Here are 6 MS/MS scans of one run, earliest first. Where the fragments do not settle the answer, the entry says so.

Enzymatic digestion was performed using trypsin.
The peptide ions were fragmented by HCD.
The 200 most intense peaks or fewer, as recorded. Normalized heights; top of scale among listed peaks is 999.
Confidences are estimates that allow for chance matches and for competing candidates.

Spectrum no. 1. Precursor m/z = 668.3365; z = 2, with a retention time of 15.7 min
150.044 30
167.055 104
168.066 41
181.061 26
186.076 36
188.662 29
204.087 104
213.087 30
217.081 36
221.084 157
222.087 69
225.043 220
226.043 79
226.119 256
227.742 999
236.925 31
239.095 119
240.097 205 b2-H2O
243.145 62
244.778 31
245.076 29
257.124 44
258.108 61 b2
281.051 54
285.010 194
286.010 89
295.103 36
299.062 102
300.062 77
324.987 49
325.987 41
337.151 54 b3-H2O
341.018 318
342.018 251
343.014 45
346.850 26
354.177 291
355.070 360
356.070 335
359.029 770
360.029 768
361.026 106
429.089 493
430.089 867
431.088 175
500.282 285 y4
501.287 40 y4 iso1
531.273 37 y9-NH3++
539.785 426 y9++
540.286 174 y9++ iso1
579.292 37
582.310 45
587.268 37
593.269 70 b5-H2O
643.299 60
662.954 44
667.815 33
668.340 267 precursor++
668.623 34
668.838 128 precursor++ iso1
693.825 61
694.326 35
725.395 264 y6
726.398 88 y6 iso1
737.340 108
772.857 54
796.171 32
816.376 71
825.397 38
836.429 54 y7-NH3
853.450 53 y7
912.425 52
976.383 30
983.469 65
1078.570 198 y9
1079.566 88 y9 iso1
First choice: EQPQQPQPQQK
Posterior probability: 0.90
Modified residues: none; Formula: C56H90N18O20; Precursor mass error: +0.4 ppm; Share of listed intensity explained: 22%; Bonds covered: 4 of 10; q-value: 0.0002; Observed mass: 1334.658 Da

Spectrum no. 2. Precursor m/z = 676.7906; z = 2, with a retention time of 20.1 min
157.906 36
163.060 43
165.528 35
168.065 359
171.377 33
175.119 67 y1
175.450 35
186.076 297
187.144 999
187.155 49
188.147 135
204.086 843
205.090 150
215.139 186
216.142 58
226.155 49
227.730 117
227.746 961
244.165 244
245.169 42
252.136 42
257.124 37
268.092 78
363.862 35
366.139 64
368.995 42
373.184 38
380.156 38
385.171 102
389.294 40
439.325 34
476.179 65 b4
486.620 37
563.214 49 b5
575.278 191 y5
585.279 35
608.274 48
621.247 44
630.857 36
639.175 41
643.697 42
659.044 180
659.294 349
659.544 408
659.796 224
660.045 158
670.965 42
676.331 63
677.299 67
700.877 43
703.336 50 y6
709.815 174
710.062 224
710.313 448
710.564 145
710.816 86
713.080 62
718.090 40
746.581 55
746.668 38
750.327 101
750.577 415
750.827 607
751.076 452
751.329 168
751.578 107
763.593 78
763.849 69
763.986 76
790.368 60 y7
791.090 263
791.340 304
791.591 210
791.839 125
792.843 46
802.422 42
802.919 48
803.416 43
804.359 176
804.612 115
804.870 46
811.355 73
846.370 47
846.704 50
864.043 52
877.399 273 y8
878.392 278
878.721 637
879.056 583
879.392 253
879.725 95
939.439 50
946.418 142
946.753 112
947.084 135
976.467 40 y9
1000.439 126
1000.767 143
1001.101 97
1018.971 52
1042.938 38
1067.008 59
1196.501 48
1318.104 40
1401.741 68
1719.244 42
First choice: [Acetyl]-SSC[Carbamidomethyl]VSSQPTSDR
Posterior probability: 0.90
Modified residues: acetylation on the N-terminus and carbamidomethylation on C3; Formula: C51H85N17O24S; Precursor mass error: -0.6 ppm; Share of listed intensity explained: 5%; Bonds covered: 6 of 11; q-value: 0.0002; Observed mass: 1351.567 Da

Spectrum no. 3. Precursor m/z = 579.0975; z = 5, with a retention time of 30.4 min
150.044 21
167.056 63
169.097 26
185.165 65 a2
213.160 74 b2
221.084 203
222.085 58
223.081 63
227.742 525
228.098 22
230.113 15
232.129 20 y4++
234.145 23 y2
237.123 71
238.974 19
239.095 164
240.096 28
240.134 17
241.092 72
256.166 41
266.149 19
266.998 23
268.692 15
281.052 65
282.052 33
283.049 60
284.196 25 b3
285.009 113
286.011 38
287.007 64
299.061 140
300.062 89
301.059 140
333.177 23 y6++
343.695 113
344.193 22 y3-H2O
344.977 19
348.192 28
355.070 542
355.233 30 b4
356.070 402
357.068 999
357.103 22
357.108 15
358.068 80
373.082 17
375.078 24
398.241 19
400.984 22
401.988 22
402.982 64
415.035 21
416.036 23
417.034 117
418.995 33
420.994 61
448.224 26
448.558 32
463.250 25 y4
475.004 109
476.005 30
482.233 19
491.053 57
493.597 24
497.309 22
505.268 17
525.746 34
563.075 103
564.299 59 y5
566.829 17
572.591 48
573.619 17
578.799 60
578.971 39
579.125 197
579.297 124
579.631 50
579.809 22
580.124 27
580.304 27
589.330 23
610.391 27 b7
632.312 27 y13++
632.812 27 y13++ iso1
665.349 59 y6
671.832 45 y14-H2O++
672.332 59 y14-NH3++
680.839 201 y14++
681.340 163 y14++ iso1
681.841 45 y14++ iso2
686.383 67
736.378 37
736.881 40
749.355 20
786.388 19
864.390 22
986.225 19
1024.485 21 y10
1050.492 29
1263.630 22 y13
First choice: VLAALAASTGSSSVASSAPPAASSGQTTTQSK
Posterior probability: 0.90
Modified residues: none; Formula: C119H203N35O48; Precursor mass error: -0.3 ppm; Share of listed intensity explained: 15%; Bonds covered: 11 of 31; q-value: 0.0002; Observed mass: 2890.451 Da
Probably co-isolated: TYFSHIDVSPGSAQVK, charge 3, m/z 579.29; its peaks: y6 589.330, y7 686.383, b7 864.390, b9 1050.492

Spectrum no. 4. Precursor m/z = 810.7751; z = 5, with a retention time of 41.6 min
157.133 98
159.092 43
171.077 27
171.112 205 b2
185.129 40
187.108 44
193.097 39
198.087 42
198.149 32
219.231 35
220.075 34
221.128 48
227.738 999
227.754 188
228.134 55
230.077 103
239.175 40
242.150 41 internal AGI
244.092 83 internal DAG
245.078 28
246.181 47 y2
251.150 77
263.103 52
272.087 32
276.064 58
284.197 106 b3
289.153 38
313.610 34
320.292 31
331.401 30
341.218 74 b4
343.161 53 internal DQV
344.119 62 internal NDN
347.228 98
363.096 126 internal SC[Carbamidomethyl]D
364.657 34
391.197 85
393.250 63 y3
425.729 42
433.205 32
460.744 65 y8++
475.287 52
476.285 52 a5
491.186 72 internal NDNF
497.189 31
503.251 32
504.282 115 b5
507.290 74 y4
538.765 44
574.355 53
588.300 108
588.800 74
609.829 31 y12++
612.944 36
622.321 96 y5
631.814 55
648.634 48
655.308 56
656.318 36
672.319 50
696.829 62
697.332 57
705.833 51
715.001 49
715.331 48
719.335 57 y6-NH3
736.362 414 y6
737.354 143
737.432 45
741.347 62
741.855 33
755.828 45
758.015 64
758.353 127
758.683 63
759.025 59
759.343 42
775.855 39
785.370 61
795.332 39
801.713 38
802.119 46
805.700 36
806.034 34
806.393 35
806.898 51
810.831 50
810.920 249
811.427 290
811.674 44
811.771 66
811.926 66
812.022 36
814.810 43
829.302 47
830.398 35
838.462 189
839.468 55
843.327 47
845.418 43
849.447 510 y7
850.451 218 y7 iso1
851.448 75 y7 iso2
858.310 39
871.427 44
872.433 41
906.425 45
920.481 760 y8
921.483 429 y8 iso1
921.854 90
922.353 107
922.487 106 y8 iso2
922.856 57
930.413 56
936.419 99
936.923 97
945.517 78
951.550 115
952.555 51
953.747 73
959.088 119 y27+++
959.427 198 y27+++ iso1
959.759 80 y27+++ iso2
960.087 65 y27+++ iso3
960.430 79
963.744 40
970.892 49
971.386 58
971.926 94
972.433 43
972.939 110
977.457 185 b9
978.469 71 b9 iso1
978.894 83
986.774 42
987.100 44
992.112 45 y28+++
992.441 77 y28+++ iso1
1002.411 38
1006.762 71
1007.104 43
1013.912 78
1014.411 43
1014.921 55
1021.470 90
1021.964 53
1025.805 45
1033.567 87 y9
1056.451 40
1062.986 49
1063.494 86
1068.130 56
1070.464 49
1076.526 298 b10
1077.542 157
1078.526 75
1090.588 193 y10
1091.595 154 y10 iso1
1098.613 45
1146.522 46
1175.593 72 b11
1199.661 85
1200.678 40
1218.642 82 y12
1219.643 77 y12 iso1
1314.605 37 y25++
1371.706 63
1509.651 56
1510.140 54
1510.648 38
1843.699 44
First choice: GILGYTEDQVVSC[Carbamidomethyl]DFNSNSHSSTFDAGAGIALNDNFVK
Posterior probability: 0.90
Modified residues: carbamidomethylation on C13; Formula: C174H261N47O63S; Precursor mass error: +0.2 ppm; Share of listed intensity explained: 39%; Bonds covered: 18 of 37; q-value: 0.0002; Observed mass: 4048.839 Da
Probably co-isolated: SRQELEQHSVDTASTSDAVTFITYVQSLK, charge 4, m/z 810.91; its peaks: y3 347.228, y4 475.287, y5 574.355, y7 838.462, b7 871.427, y8 951.550, y9 1098.613, y10 1199.661

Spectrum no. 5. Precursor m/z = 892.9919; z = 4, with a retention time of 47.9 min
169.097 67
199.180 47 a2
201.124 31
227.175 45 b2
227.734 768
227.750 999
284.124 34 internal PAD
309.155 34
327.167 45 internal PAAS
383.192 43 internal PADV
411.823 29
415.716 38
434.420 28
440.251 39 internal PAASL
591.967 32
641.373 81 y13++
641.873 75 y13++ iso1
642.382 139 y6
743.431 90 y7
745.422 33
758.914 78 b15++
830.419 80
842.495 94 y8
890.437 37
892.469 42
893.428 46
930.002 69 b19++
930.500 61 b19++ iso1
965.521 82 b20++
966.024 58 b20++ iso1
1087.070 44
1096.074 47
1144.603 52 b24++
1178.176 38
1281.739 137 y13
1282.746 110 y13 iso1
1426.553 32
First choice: LLLADENGHVGGINLLTAGAMAGVPAASLVTPADVIK
Posterior probability: 0.60
Observed mass: 3567.938 Da

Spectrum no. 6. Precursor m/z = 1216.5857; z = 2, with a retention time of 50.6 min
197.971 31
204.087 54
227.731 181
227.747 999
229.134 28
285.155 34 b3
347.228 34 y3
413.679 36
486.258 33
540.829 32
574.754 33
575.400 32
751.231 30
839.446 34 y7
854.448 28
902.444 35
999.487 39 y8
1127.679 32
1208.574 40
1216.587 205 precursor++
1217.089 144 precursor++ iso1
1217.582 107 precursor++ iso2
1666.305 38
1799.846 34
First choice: VNAEGSVDTVFSQVC[Carbamidomethyl]TYLDSLK
Posterior probability: 0.60
Observed mass: 2431.157 Da